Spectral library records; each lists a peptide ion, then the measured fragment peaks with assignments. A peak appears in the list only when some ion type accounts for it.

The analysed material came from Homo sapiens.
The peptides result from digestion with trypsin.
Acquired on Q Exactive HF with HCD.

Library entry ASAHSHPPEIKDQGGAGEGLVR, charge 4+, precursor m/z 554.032
159.076 288 [b2]; 175.119 695 [y1]; 212.103 159 [b3-H2O]; 274.187 156 [y2]; 300.156 270 [internal-EGL]
436.191 136 [b5-H2O]; 444.292 561 [y4]; 454.201 133 [b5]; 536.268 359 [y21(4+)]; 541.618 430 [y16(3+)]
563.270 438 [a6]; 573.252 235 [b6-H2O]; 573.345 147 [y5]; 591.262 398 [b6]; 630.358 999 [y6]
650.360 130 [y13(2+)]; 662.002 133 [y19(3+)]; 701.387 252 [y7]; 714.865 123 [y14(2+)]; 758.418 370 [y8]
763.400 367 [y15(2+)]; 811.930 569 [y16(2+)]; 815.439 488 [y9]; 905.412 142 [b19-NH3(2+)]; 943.484 154 [y10]
1058.513 202 [y11]
Probability correct: 0.99